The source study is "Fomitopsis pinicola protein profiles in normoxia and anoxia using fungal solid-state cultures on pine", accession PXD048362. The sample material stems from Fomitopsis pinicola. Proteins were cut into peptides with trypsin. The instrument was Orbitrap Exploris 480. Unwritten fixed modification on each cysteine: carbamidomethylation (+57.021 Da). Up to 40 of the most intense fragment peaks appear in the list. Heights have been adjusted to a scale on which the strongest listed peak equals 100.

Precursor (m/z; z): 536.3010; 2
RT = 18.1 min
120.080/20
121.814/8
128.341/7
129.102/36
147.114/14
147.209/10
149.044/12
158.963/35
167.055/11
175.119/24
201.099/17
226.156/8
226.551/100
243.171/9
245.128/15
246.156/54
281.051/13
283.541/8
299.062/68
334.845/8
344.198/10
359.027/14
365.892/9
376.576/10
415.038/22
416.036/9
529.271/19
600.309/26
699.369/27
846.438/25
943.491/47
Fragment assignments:
- y1+ +R, 175.12
- y2+ +A, 246.16
- y5+ +PAD, 529.27
- y6+ +A, 600.31
- y7+ +V, 699.37
- y8+ +F, 846.44
- y9+ +P, 943.49
- b2+ +KP, 226.16
- internal PFV, 344.20
- immonium F, 120.08
Best candidate: KPFVAPADAR
How sure: high, 99%
Lower-ranked matches: none in contention
Mods: none
Molecular formula: C49H78N14O13
Error: +0.2 ppm
Bond coverage: 7 of 9
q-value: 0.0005